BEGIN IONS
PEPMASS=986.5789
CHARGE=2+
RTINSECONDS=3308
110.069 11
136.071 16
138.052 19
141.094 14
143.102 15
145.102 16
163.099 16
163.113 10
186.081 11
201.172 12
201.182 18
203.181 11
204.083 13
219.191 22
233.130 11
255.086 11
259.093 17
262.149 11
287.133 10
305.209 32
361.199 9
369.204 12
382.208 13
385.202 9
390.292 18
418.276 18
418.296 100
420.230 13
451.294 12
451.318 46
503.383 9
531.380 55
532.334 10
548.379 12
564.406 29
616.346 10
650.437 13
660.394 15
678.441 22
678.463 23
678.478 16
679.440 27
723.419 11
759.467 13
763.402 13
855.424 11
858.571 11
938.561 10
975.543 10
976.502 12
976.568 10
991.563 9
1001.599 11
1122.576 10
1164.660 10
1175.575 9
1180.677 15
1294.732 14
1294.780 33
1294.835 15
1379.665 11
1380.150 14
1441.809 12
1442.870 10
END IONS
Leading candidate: [iTRAQ8plex]-LIFPYLELDIK[iTRAQ8plex], 0.99
PTMs: an iTRAQ 8-plex tag on the N-terminus and an iTRAQ 8-plex tag on K11 | Chemical formula: C82[13C]14H154N18[15N]2O23 | Calculated monoisotopic mass: 1971.1906 Da | Share of listed intensity explained: 35% | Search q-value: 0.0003 | Measured neutral mass: 1971.143 Da | Stretches of unproven order: P4-Y5, L6-E7
Peak assignments:
ion	m/z
whole tag	305.209
b1	418.296
y1	451.318
a2	503.383
b2	531.380
y2	564.406
b3	678.441
y3	679.440
b5	938.561
b7	1180.677
y8	1294.732
y9	1441.809

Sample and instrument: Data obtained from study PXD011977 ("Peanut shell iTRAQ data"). Sample organism: Arachis hypogaea. Sample details: run type: fraction series; material: shell; extract: high-pH reversed-phase peptide fraction; itraq channels: mixed treatment conditions. The digestion used trypsin. Instrument used: TripleTOF 5600.